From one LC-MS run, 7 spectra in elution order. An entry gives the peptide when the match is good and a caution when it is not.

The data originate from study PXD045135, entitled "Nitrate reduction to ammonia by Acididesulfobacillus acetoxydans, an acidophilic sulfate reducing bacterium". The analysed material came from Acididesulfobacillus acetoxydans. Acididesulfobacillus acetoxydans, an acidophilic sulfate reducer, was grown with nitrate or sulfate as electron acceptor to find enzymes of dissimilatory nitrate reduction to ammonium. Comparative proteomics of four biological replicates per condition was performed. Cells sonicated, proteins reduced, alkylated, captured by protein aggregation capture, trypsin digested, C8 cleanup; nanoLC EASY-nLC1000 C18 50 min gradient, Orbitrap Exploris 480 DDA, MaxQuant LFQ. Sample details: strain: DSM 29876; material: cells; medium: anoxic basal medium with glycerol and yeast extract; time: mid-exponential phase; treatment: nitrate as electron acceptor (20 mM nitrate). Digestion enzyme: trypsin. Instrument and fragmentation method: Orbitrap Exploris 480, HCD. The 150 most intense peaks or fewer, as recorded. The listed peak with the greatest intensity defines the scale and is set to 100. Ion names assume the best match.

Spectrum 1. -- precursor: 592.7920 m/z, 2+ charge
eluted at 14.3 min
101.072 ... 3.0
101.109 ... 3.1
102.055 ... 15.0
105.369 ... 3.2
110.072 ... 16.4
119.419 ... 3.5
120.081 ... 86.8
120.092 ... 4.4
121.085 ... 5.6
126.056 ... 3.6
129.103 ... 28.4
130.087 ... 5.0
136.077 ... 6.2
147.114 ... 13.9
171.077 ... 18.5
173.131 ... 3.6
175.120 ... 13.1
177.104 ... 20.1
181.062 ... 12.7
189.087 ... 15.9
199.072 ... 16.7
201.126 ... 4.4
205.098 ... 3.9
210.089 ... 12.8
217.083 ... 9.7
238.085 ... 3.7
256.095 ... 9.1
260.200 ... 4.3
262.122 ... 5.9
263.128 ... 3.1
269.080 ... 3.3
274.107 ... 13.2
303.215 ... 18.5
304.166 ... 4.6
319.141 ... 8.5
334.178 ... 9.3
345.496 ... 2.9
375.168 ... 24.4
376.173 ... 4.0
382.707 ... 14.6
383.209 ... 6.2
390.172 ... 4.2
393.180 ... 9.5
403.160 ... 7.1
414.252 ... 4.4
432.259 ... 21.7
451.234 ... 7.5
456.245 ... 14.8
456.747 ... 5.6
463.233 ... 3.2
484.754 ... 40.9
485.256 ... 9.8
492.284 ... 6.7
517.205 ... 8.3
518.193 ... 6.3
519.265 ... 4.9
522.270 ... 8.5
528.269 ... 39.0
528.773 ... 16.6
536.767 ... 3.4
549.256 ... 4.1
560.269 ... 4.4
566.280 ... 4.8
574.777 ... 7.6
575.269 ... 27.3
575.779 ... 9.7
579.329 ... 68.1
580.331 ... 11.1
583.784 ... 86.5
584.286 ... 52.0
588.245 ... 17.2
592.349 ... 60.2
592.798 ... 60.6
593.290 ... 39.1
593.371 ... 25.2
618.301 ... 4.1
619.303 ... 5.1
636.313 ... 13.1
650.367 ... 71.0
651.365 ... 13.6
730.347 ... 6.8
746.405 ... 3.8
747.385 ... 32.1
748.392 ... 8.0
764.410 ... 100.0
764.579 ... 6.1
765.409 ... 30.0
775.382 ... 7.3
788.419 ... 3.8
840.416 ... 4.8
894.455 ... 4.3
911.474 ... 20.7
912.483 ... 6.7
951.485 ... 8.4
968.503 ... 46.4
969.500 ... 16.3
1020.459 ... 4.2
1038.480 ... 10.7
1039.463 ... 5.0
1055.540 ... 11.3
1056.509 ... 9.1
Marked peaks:
ion	m/z
y6	764.410
imm(F)	120.081
p-H2O++	583.784
y5	650.367
y4	579.329
p-H2O++ 13C	584.286
y8	968.503
y8++	484.754
y9++	528.269
y6-NH3	747.385
y6 13C	765.409
y1-H2O	129.103
y3	432.259
y7	911.474
int. GF-CO	177.104
y2	303.215
b6-H2O	588.245
b2-H2O	199.072
y9++ 13C	528.773
y8 13C	969.500
a2	189.087
a1	102.055
y7++	456.245
y6++	382.707
y1	147.114
y5 13C	651.365
b3	274.107
y9	1055.540
y4 13C	580.331
b9	1038.480
y8++ 13C	485.256
b2	217.083
b3-H2O	256.095
int. GFN	319.141
y8-NH3	951.485
b5-H2O	517.205
y6-NH3 13C	748.392
b4-H2O	403.160
y7 13C	912.483
b5-NH3	518.193
y6++ 13C	383.209
int. FN	262.122
imm(F) 13C	121.085
y7++ 13C	456.747
y1-NH3	130.087
y9-H2O++	519.265
y3-H2O	414.252
y7-NH3	894.455
b9-H2O	1020.459
int. GF	205.098
y6-H2O	746.405
imm(K)	101.109
Shortlist: {"ESGFNAFERK": "99%"}
Matched intensity: 68%
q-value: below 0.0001
Source protein: PRC-barrel domain protein (DEACI_1394, A0A8S0XBC6)
Organism: Acididesulfobacillus acetoxydans

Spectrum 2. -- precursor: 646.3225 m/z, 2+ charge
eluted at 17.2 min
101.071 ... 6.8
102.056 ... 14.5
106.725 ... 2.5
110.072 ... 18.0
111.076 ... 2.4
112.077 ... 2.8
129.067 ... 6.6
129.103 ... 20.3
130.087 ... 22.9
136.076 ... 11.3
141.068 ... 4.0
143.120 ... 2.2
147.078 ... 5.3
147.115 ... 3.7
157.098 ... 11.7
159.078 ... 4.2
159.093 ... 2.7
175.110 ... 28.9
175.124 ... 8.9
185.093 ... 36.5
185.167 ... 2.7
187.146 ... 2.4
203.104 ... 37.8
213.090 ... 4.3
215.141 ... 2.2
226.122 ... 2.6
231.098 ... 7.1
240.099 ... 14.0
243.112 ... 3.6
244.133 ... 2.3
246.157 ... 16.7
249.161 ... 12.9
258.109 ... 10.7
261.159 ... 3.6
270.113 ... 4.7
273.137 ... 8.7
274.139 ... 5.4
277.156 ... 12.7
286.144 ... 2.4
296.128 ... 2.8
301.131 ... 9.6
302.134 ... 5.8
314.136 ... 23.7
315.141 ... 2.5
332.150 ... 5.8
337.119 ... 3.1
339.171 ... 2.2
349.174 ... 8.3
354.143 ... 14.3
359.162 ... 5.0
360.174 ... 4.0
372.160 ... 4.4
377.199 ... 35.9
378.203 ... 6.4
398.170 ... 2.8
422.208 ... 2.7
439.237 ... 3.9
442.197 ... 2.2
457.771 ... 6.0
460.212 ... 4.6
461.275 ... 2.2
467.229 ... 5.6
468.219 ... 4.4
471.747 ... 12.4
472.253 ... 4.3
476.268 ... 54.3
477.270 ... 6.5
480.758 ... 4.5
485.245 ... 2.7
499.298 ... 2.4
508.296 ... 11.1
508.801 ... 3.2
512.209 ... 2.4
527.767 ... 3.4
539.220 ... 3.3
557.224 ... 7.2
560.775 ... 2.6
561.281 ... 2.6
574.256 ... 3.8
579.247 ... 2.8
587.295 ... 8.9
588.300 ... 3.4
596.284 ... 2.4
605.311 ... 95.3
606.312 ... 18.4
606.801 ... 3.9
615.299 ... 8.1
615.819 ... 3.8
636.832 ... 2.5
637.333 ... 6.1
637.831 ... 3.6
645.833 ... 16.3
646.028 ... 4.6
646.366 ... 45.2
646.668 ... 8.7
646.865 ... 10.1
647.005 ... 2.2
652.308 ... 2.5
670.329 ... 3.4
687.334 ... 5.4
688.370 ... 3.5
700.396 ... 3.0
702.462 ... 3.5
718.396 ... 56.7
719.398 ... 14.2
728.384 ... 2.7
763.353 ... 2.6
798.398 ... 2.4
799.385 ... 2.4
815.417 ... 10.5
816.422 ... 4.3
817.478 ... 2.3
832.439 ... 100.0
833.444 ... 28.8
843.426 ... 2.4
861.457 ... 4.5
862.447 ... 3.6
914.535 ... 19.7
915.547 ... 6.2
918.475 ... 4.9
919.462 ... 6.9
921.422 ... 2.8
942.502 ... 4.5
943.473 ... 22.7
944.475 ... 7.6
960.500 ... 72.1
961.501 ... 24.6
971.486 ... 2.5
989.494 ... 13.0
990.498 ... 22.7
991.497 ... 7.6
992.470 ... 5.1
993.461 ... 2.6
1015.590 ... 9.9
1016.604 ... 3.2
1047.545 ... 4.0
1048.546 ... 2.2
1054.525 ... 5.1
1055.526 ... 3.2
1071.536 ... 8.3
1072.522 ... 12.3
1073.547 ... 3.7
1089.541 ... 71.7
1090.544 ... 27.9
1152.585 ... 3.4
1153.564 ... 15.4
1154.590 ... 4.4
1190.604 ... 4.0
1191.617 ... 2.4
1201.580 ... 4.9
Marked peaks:
ion	m/z
y7	832.439
y5	605.311
y8	960.500
y9	1089.541
y6	718.396
y4	476.268
b2	203.104
b2-H2O	185.093
y3	377.199
a2	175.110
y7 13C	833.444
y9 13C	1090.544
y8 13C	961.501
b3-H2O	314.136
y8-NH3	943.473
y5 13C	606.312
y2	246.157
imm(E)	102.056
y6 13C	719.398
int. EQ-H2O	240.099
y8-H2O++	471.747
y9-NH3	1072.522
int. EQ	258.109
y7-NH3	815.417
y5-H2O	587.295
y9-H2O	1071.536
y8-NH3 13C	944.475
b5-NH3	557.224
int. TE	231.098
imm(Q)	101.071
y4 13C	477.270
b3	332.150
b6	687.334
y8++	480.758
y8-H2O++ 13C	472.253
y7-NH3 13C	816.422
int. TE-H2O	213.090
y3-NH3	360.174
b5	574.256
int. QN	243.112
y5-H2O 13C	588.300
b3-H2O 13C	315.141
b4-H2O	442.197
Shortlist: {"TTEQNLEVMAR": "99%"}
Matched intensity: 59%
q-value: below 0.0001
Source protein: Dihydropteroate synthase (DEACI_0549, A0A8S0Y1S9)
Organism: Acididesulfobacillus acetoxydans
Looks chimeric with: YLTPDKISINK (2+, m/z 646.37): y1 147.115, y2 261.159, b2 277.156, b3 378.203, y4 461.275, y7 817.478, y8 914.535, y9 1015.590

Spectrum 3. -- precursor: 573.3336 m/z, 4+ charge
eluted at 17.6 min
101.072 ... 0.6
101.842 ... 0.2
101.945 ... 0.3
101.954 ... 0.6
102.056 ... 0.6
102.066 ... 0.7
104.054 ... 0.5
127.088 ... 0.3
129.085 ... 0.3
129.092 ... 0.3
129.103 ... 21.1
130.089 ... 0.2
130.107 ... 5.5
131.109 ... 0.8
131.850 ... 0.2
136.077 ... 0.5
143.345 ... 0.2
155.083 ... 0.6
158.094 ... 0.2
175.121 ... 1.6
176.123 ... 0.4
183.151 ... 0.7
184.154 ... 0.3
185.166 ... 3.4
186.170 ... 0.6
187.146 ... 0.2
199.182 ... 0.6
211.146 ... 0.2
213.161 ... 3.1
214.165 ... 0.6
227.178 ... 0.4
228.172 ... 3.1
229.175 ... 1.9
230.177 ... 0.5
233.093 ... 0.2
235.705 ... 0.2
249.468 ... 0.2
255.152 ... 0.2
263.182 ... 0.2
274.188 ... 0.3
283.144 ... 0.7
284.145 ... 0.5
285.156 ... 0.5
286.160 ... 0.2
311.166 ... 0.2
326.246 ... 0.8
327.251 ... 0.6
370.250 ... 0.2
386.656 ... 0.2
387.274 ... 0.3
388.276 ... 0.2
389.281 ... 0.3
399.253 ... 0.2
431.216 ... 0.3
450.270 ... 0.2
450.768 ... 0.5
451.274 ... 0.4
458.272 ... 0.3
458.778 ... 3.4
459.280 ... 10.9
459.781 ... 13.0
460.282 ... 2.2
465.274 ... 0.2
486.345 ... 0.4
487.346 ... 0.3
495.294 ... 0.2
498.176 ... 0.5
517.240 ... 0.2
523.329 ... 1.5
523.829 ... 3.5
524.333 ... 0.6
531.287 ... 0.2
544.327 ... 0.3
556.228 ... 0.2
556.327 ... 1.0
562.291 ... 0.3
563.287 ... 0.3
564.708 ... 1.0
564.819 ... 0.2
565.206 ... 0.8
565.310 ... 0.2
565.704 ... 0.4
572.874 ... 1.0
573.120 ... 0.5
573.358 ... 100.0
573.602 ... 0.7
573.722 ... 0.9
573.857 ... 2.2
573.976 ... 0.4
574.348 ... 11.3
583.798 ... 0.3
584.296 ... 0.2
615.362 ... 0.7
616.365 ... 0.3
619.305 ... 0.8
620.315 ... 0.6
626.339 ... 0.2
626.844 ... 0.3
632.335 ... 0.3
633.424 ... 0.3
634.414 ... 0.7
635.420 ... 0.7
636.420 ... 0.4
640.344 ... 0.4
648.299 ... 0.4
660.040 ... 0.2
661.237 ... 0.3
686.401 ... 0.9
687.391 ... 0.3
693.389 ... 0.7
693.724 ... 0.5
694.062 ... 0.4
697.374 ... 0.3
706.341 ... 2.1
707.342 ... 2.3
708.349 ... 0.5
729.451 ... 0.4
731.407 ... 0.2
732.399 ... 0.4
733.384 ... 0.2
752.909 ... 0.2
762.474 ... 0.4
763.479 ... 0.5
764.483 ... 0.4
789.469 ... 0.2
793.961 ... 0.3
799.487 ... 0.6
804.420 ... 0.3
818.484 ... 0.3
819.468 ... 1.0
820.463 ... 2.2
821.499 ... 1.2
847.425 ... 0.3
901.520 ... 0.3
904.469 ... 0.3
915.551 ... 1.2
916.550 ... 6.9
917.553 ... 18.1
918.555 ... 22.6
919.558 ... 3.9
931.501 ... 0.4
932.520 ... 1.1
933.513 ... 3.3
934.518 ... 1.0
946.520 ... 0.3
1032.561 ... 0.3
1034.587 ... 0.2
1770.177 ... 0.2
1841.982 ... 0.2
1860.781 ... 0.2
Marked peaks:
ion	m/z
a2	185.166
b2	213.161
y1	175.121
y7	686.401
y20+++	693.389
y6	615.362
y8	799.487
imm(Q)	101.072
b2 13C	214.165
a2 13C	186.170
imm(E)	102.056
y20+++ 13C	693.724
y20+++ 13C2	694.062
y1 13C	176.123
b12++	640.344
y5	544.327
y6 13C	616.365
b15-H2O++	793.961
y2-NH3	255.152
y1-NH3	158.094
Shortlist: {"VITDVQSHEAKAVIIAAGSKPR": "90%"}
Matched intensity: 5%
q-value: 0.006
Source protein: Thioredoxin reductase (DEACI_2540, A0A8S0X5R1)
Organism: Acididesulfobacillus acetoxydans

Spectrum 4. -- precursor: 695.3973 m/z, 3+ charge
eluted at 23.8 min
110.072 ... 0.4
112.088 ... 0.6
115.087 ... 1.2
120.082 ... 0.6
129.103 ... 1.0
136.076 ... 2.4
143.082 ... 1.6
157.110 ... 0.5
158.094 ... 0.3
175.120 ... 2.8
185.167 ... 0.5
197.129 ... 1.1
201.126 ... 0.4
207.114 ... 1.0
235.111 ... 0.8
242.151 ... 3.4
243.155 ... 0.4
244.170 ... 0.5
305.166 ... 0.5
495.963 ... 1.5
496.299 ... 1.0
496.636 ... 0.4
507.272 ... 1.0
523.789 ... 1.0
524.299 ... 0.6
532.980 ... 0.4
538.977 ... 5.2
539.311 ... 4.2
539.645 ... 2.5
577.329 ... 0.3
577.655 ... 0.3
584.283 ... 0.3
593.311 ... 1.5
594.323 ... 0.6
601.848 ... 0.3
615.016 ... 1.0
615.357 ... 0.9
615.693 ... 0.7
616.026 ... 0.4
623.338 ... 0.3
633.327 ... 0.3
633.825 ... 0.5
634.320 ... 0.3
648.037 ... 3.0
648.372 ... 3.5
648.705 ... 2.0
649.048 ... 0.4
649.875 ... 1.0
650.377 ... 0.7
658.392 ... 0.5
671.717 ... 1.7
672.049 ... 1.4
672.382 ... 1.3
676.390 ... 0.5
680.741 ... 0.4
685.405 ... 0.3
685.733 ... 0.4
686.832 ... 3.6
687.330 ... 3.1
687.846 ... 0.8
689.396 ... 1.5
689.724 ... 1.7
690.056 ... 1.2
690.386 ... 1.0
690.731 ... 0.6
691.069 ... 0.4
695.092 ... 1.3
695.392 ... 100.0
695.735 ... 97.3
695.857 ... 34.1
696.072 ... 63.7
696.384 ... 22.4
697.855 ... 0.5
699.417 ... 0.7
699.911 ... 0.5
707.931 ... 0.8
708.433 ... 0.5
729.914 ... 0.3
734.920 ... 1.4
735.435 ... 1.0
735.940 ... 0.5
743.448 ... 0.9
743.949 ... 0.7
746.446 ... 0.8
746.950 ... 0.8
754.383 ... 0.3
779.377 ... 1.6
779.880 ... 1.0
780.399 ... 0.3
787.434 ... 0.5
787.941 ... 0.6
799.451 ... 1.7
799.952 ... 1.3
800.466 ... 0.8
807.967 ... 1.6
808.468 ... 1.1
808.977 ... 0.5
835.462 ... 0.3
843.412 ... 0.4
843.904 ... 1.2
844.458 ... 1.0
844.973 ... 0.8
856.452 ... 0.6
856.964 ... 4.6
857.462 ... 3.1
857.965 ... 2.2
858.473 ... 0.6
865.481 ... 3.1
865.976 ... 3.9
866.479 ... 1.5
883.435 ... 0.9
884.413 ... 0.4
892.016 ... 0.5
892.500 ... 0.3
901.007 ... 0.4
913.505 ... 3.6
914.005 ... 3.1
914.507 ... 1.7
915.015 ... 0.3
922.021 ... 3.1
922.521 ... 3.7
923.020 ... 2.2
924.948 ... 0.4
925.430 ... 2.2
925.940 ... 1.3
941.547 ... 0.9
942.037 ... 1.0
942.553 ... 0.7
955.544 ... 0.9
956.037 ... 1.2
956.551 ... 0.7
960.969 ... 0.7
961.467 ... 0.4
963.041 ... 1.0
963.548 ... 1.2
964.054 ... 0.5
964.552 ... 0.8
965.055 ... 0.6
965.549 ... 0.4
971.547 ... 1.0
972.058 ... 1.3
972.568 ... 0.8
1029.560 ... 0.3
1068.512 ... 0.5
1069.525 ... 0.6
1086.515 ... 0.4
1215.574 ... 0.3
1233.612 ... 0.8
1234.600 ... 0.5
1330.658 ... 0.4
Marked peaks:
ion	m/z
y15-NH3++	856.964
y15++ 13C	865.976
y16++ 13C	922.521
y16-NH3++	913.505
y17+++ 13C	648.372
b3	242.151
y15-NH3++ 13C	857.462
y15++	865.481
y16-NH3++ 13C	914.005
y16++	922.021
y17+++	648.037
y1	175.120
imm(Y)	136.076
y16++ 13C2	923.020
y15-NH3++ 13C2	857.965
y17+++ 13C2	648.705
p-H2O+++ 13C	689.724
y18+++	671.717
y14-NH3++	799.451
y16-NH3++ 13C2	914.507
b2	143.082
y14++	807.967
y15++ 13C2	866.479
p-H2O+++	689.396
y5	593.311
y18+++ 13C	672.049
y13-NH3++	734.920
y18+++ 13C2	672.382
y14-NH3++ 13C	799.952
p-H2O+++ 13C2	690.056
a2	115.087
y17-NH3++ 13C	963.548
b18++ 13C	956.037
y14++ 13C	808.468
p-H2O+++ 13C3	690.386
y9++	523.789
y17-NH3++	963.041
y16+++	615.016
y17++	971.547
y11-NH3++	649.875
b18++	955.544
y13++	743.448
b14++ 13C	746.950
y17-NH3++ 13C3	964.552
y12++	707.931
b14++	746.446
y11-NH3++ 13C	650.377
y13++ 13C	743.949
y12-NH3++	699.417
imm(R-NH3)	112.088
y15-NH3++ 13C3	858.473
y11++	658.392
y1-H2O	157.110
y17-NH3++ 13C2	964.054
y12++ 13C	708.433
int. LS	201.126
b3 13C	243.155
y10++	601.848
y16-NH3++ 13C3	915.015
y1-NH3	158.094
y9-NH3	1029.560
Shortlist: {"AAVLDEAVIRPLSRPYSAR": "99%"}
Matched intensity: 20%
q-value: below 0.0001
Looks chimeric with: RFYGVMEGQFR (2+, m/z 695.34): y4 507.272, b5 623.338, b6 754.383, b9 1068.512, y9 1086.515, b10 1215.574

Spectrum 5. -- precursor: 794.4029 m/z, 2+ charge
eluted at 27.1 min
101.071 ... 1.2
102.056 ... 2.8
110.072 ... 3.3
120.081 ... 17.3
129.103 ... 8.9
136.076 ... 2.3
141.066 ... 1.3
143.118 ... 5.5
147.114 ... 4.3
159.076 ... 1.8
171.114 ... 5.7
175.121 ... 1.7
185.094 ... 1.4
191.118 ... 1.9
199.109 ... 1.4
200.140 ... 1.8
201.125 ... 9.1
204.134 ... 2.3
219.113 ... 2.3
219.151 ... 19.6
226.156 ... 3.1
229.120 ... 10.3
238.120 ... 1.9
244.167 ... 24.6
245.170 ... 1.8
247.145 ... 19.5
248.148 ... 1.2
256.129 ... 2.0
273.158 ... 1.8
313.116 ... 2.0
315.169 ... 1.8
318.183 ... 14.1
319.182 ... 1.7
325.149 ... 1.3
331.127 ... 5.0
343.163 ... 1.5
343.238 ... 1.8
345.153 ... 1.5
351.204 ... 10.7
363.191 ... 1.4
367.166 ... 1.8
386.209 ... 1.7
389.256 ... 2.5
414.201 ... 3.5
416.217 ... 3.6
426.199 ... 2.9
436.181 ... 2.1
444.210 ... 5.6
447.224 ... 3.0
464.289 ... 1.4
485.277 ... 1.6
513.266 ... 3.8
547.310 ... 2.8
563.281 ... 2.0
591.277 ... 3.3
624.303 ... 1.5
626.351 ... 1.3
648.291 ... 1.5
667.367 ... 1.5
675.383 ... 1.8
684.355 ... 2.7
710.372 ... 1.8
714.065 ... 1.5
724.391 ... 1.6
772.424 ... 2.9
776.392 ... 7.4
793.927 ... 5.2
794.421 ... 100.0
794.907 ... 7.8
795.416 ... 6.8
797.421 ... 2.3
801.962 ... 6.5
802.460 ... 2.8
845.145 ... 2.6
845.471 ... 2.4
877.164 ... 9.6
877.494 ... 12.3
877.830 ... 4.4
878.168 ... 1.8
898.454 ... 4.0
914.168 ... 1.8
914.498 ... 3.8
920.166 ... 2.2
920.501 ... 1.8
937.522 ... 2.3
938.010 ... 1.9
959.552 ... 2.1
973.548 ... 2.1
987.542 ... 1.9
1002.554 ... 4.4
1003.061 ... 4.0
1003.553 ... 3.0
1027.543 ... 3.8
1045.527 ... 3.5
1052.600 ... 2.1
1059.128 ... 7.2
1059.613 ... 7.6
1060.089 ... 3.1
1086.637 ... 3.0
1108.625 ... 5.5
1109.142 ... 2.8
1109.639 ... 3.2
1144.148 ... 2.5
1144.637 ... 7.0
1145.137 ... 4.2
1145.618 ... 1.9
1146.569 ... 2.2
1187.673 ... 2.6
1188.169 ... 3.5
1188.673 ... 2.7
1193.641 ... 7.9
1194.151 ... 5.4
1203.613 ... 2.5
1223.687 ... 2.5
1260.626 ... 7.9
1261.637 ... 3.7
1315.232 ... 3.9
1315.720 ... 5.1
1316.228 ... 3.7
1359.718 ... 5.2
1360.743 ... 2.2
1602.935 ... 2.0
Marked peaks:
ion	m/z
imm(F)	120.081
b2	229.120
a2	201.125
y1-H2O	129.103
y12	1260.626
y1	147.114
y8	898.454
y12 13C	1261.637
y9	1045.527
a1	102.056
y5	547.310
y11	1203.613
y7	797.421
imm(Y)	136.076
y10	1146.569
y6	710.372
y3	363.191
Shortlist: {"EVVGGTFTSYALDTK": "99%"}
Matched intensity: 15%
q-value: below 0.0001
Source protein: RCC1 domain-containing protein, alpha-tubulin suppressor (DEACI_2872, A0A8S0W970)
Organism: Acididesulfobacillus acetoxydans
Looks chimeric with: VFAVEPSASAVLSGKEPGPHKIQGIGAGFVPK (4+, m/z 794.44): y2 244.167, b2 247.145, b3 318.183, y3 343.238, y7 675.383, y10 973.548, y11 1086.637

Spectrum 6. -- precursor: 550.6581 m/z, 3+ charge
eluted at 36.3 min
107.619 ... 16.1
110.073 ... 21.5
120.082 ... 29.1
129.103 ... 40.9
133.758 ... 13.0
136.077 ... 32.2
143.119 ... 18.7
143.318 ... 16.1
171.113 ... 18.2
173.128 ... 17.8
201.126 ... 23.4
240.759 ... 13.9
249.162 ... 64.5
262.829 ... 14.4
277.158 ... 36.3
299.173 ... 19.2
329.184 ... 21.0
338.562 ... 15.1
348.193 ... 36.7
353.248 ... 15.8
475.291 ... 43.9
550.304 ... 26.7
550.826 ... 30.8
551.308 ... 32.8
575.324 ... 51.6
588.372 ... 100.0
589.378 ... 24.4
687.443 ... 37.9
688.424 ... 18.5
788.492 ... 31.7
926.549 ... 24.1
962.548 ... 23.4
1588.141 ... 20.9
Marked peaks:
ion	m/z
y5	588.372
a2	249.162
b6	575.324
y4	475.291
y1-H2O	129.103
y6	687.443
b3	348.193
b2	277.158
imm(Y)	136.077
y7	788.492
y5 13C	589.378
y9	962.548
int. LS	201.126
int. ISQ	329.184
int. AVGA	299.173
int. AV-CO	143.119
int. AV	171.113
int. LS-CO	173.128
Shortlist: {"IYAVGALSSTVISQLK": "99%"}
Matched intensity: 68%
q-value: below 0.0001
Source protein: Carboxypeptidase, regulatory domain protein (DEACI_0243, A0A8S0XUP0)
Organism: Acididesulfobacillus acetoxydans

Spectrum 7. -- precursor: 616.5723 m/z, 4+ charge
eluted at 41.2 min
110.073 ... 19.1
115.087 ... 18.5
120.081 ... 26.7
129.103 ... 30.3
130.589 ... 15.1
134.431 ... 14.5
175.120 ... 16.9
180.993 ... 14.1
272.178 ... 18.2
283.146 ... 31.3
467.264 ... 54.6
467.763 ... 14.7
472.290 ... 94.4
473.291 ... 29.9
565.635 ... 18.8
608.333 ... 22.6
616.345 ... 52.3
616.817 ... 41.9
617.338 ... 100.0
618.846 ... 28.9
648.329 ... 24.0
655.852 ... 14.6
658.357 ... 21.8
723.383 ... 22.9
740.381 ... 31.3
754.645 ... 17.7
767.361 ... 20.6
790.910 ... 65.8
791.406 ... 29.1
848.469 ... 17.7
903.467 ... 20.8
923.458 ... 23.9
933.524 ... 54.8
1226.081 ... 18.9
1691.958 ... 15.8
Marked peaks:
ion	m/z
y4	472.290
b14++	790.910
y4 13C	473.291
b14++ 13C	791.406
imm(F)	120.081
b11++	648.329
y6	658.357
b16++	903.467
imm(H)	110.073
y1	175.120
Shortlist: {"TPDDFIKEVLHIGDPQADPTVR": "60%", "none of these": "40%"}